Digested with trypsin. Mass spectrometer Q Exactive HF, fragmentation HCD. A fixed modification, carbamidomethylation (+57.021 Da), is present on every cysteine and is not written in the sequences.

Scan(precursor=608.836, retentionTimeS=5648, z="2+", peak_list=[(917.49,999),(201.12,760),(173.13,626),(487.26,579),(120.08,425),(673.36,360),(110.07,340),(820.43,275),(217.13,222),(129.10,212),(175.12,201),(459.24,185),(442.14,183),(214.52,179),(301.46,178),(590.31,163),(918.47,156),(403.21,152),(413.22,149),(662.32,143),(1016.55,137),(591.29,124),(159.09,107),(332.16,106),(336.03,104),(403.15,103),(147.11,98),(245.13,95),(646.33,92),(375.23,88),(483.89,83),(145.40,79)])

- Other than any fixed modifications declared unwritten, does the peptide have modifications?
  The answer is no.

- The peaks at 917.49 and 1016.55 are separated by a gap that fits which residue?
  Delta = 99.06; match: valine (V) (residue mass 99.07).

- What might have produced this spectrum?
  1. TVVPFSVPGASR (prob. 99%)

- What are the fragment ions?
  120.08 → immonium F
173.13 → a2
175.12 → y1
201.12 → b2
217.13 → internal PF-CO
245.13 → internal PF
332.16 → internal PFS
459.24 → y9^2
487.26 → y5
673.36 → y7
820.43 → y8
917.49 → y9
1016.55 → y10

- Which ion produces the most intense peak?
  mz=917.49; ion=y9; description=the last 9 residues (PFSVPGASR), charge 1+